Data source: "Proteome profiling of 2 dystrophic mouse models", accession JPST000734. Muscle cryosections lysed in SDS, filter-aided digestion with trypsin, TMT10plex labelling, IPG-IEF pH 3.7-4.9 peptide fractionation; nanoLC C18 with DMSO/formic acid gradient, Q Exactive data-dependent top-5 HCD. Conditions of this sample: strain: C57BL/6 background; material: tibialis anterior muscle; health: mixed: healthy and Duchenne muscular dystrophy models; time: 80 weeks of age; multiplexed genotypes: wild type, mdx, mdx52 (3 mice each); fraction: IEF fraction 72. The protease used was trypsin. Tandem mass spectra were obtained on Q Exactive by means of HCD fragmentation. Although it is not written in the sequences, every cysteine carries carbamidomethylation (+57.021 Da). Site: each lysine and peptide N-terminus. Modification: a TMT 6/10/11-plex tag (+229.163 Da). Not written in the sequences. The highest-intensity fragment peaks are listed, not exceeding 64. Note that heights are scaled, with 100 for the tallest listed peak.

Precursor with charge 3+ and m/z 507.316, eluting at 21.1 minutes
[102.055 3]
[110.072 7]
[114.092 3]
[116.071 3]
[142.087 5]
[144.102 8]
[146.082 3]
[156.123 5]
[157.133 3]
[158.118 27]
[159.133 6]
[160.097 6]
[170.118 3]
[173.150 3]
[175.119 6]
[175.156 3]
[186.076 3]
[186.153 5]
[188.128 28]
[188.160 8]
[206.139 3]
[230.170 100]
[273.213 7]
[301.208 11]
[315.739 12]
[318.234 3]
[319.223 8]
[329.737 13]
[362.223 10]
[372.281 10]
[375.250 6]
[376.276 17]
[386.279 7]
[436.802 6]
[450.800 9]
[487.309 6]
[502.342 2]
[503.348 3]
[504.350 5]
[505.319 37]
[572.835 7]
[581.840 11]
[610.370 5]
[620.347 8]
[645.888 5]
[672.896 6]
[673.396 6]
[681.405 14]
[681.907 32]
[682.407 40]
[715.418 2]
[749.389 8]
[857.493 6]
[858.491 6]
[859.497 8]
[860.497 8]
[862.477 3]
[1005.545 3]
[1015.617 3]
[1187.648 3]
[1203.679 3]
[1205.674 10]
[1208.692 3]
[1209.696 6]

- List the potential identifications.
  AKIEDEK
Estimated probability: 99%

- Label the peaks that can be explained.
  102.06 [immonium E] | 230.17 [cleaved tag] | 273.21 [a1] | 301.21 [b1] | 329.74 [b2(2+)] | 376.28 [y1] | 386.28 [b3(2+)] | 450.80 [b4(2+)] | 487.31 [y2-18] | 505.32 [y2] | 572.84 [b6(2+)] | 610.37 [y6(2+)] | 620.35 [y3] | 715.42 [int(KIED)] | 749.39 [y4] | 862.48 [y5] | 1015.62 [b5]

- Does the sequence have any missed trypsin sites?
  Cleavage was missed after K2, for a total of 1.

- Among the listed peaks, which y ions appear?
  y1, y2, y3, y4, y5 and y6.

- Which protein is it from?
  Nucleosome assembly protein 1-like 1 (Nap1l1, P28656), residues 150 to 156.